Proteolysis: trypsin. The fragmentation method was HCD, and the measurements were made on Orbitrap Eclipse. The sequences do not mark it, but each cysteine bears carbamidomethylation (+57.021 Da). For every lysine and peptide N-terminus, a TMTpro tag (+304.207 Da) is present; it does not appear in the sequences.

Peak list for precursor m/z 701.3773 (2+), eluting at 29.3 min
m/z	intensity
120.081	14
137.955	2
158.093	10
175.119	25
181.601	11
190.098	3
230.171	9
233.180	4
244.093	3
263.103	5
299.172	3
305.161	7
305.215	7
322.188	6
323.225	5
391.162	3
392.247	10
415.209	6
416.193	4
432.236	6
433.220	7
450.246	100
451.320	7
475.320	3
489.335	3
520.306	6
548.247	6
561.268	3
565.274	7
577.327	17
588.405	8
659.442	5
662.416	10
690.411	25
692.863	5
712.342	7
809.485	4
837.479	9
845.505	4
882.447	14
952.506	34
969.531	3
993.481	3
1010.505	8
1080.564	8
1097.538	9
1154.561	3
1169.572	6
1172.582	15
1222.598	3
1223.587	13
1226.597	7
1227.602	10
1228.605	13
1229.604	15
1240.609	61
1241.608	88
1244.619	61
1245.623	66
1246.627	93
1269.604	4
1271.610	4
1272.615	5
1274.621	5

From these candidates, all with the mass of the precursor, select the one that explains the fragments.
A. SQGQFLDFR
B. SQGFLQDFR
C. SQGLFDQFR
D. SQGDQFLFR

SQGLFDQFR, candidate C. Matched fragment ions of the b and y series: 8 for A, 10 for B, 14 for C and 8 for D.

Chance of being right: 99%
Annotation:
y(3)	450.246
b(6)	952.506
b(4)	690.411
y(1)	175.119
b(3)	577.327
imm F	120.081
y(7)	882.447
a(4)	662.416
b(1)	392.247
y(1)-NH3	158.093
b(5)	837.479
y(8)	1010.505
b(7)	1080.564
y(3)-NH3	433.220
y(4)	565.274
tag ion	305.215
y(2)-NH3	305.161
y(5)	712.342
b(2)	520.306
y(2)	322.188
y(4)-NH3	548.247
y(3)-H2O	432.236
prec-NH3^2+	692.863
a(5)	809.485
y(8)-NH3	993.481
int(FDQ)	391.162
int(QGL)	299.172